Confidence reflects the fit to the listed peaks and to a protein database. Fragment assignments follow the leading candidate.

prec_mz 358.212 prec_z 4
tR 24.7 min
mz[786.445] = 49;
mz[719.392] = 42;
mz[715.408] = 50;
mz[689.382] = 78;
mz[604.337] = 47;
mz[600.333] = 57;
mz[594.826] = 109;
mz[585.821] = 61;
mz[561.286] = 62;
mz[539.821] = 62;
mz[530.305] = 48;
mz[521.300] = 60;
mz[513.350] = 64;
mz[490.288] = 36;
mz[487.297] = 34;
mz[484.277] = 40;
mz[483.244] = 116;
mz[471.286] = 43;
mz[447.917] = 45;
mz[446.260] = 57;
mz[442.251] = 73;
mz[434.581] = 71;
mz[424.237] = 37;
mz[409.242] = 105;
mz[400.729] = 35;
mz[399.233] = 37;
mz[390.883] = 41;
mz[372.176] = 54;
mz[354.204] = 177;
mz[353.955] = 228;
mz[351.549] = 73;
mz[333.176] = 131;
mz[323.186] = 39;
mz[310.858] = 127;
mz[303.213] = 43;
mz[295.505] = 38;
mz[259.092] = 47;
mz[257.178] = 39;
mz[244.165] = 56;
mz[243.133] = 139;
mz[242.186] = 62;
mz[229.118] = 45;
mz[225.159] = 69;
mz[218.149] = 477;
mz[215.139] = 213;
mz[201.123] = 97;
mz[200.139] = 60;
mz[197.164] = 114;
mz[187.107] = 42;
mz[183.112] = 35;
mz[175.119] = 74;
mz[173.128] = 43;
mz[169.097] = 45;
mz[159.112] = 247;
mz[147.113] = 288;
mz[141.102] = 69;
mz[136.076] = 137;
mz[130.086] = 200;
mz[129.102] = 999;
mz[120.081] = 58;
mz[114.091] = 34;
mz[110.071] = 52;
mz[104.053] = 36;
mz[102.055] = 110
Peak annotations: 147.113 y1 | 218.149 y2 | 333.176 y3 | 446.260 y4 | 561.286 y5 | 689.382 y6 | 409.242 y7++ | 310.858 y8+++ | 530.305 y9++ | 594.826 y10++ | 434.581 y11+++ | 242.186 b2 | 129.102 y1-H2O | 130.086 y1-NH3 | 200.139 y2-H2O | 201.123 y2-NH3 | 400.729 y7-NH3++ | 521.300 y9-H2O++ | 585.821 y10-H2O++ | 225.159 b2-NH3 | 354.204 b3-NH3 | 483.244 b4-NH3 | 484.277 b8-NH3++ | 353.955 p-NH3++++ | 215.139 internal-LE-CO | 229.118 internal-DL | 243.133 internal-LE | 259.092 internal-EE | 372.176 internal-LEE | 102.055 immonium E
Top hit: KLEEIKKDLDAK
Est. probability: 0.99
Monoisotopic mass: 1428.8188 Da; Share of listed intensity explained: 69%; Neutral mass: 1428.819 Da; Order not shown by the fragments: none

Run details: The biological source of the sample is Homo sapiens. For digestion, trypsin was used. How were the ions fragmented? By HCD.